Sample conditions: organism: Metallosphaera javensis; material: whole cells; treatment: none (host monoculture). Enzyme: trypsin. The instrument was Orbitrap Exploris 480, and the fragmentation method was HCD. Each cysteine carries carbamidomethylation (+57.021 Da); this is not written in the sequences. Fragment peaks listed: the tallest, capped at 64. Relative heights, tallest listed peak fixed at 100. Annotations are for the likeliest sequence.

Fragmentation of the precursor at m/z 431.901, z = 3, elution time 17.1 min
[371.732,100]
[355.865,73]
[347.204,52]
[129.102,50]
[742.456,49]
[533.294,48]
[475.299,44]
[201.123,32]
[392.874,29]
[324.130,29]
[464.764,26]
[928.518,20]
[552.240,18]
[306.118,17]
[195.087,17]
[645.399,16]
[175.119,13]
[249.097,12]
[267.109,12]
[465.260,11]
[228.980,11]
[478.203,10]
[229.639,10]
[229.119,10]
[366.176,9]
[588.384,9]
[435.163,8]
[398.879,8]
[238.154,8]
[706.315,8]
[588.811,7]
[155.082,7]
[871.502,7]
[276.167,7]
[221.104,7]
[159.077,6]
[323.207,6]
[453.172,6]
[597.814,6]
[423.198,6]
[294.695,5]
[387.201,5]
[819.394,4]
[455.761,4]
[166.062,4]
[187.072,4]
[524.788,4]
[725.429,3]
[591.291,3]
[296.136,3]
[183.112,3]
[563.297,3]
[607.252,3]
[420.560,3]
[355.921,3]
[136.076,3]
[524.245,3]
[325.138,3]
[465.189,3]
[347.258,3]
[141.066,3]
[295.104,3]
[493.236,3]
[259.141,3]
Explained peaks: y1 +R 175.119; y2 +T 276.167; y3 +A 347.204; y4 +K 475.299; y4^2 238.154; y5 +L 588.384; y5^2 294.695; y6 +G 645.399; y6^2 323.207; y7 +P 742.456; y7^2 371.732; y8 +E 871.502; y9 +G 928.518; y9^2 464.764; y10^2 +H 533.294; y10^3 355.865; y11^2 +E 597.814; y11^3 398.879; b2 +VE 229.119; b3 +H 366.176; b4 +G 423.198; b5 +E 552.240; b7 +PG 706.315; b8 +L 819.394; y2-NH3 259.141; y4-NH3^2 229.639; y7-NH3 725.429; y9-H2O^2 455.761; y11-H2O^2 588.811; a2 201.123; a5 524.245; int(PG) 155.082; int(GE-CO) 159.077; int(GE) 187.072; int(HG) 195.087; int(EH-H2O) 249.097; int(EH) 267.109; int(EHG-H2O) 306.118; int(EHG) 324.130; int(EHGE) 453.172
Candidate sequences:
1. VEHGEPGLKATR: 99%
Formula: C55H92N18O18
Theoretical neutral mass: 1292.6837 Da
Explained intensity: 80%
Bonds covered: 11 of 11
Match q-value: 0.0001
Stretches of unproven order: none